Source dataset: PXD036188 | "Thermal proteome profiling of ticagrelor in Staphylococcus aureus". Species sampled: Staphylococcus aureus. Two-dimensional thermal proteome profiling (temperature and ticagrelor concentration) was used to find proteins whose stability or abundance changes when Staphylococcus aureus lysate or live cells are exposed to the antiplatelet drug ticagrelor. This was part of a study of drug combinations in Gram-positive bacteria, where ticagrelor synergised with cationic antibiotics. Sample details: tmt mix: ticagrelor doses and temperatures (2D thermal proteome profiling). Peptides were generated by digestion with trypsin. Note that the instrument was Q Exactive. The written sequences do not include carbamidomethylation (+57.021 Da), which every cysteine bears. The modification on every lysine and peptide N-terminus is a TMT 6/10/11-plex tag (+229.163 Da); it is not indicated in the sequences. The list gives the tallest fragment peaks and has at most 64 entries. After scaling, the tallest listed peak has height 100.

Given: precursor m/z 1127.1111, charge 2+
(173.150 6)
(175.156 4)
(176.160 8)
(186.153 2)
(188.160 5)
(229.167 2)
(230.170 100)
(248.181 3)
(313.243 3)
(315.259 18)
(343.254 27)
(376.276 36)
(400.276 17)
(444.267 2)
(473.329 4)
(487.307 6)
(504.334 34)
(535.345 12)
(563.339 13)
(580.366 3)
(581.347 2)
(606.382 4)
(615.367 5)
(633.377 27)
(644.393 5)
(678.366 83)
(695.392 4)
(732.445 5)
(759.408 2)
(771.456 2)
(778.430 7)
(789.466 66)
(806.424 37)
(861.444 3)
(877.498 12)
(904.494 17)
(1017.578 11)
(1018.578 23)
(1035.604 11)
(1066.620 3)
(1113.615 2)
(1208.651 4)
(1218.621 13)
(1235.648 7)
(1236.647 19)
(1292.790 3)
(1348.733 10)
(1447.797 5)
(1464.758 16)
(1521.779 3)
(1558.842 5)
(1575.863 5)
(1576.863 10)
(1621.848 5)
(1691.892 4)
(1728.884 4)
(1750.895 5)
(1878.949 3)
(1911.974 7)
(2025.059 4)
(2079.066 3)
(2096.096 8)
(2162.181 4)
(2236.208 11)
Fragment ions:
  376.28 y1
  504.33 y2
  633.38 y3
  732.45 y4
  789.47 y5
  904.49 y6
  1017.58 y7
  1235.65 y8
  1348.73 y9
  1447.80 y10
  1575.86 y11
  343.25 b1
  400.28 b2
  563.34 b3
  678.37 b4
  806.42 b5
  1018.58 b7
  1236.65 b8
  1464.76 b10
  1521.78 b11
  487.31 y2-NH3
  615.37 y3-H2O
  771.46 y5-H2O
  1558.84 y11-NH3
  315.26 a1
  535.35 a3
  778.43 a5
  1208.65 a8
  230.17 intact tag
Assignment: LGYDQVLW(+31.99)LDGVEQK
Certainty: 0.90
Runners-up: none
PTMs: dioxidation on W8; Calculated mass: 2252.2094 Da; Precursor mass error: -0.8 ppm; Intensity explained: 78%; Backbone bonds with an ion: 14 of 14; Taxon: Staphylococcus aureus; Neutral mass: 2252.208 Da; Order not fixed by the main ion series: none